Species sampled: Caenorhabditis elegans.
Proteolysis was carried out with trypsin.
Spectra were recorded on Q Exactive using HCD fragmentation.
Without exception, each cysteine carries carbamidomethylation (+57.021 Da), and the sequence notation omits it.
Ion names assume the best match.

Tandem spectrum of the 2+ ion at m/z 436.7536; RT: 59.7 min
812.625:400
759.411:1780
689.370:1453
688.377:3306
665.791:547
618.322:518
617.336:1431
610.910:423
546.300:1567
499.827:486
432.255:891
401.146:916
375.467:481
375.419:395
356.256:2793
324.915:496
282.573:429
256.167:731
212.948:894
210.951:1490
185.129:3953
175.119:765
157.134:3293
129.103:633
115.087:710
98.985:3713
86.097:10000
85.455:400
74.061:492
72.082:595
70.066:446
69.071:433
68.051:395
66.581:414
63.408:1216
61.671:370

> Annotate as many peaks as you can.
  175.12 y1 +R
  432.26 y4 +GLS
  546.30 y5 +N
  617.34 y6 +A
  688.38 y7 +A
  759.41 y8 +A
  185.13 b2 +IA
  256.17 b3 +A
  157.13 a2
  86.10 imm. L/I

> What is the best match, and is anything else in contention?
IAAANGLSR (0.99)

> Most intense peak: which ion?
m/z 86.097 is imm. L/I: the immonium ion of leucine or isoleucine.

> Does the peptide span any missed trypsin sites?
None present.